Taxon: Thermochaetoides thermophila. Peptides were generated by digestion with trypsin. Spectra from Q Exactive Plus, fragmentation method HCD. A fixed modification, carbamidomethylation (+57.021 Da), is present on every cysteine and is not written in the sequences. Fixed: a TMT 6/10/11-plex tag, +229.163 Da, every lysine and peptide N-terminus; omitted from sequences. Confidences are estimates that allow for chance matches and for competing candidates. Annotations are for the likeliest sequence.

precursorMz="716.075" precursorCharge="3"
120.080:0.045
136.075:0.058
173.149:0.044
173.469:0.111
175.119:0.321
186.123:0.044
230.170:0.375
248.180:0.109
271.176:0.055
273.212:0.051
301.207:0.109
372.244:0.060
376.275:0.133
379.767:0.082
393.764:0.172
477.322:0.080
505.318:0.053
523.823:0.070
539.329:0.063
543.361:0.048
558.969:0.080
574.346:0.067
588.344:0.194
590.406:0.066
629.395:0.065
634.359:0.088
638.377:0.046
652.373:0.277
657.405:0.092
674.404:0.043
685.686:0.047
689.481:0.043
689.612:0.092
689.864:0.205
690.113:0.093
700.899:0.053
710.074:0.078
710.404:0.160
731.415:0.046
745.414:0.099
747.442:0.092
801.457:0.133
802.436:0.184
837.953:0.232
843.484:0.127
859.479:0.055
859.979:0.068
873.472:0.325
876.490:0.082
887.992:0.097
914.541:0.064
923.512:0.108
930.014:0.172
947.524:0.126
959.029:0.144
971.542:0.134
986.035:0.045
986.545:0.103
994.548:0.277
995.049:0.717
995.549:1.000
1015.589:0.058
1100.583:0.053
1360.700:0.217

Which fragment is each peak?
y1 +R (175.12), y5 (543.36), y6 +N (657.41), y7 +W (843.48), y8 +Q (971.54), y9 +E (1100.58), y11 +PY (1360.70), y12^2 +K (859.48), y13^2 +G (887.99), y14^2 +A (923.51), b1 +A (301.21), b2 +A (372.24), b4^2 +GK (393.76), b6^2 +PY (523.82), b7^2 +E (588.34), b8^2 +Q (652.37), b9^2 +W (745.41), b10^2 +N (802.44), b11^2 +A (837.95), b12^2 +A (873.47), b13^2 +L (930.01), y2-NH3 (271.18), a1 (273.21), precursor-H2O^3 (710.07), precursor-NH3^3 (710.40), immonium Y (136.08), whole tag (230.17), y12^2 M+1 (859.98)

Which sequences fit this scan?
AAGKPYEQWNAALLR
Assignment confidence: secure, 99%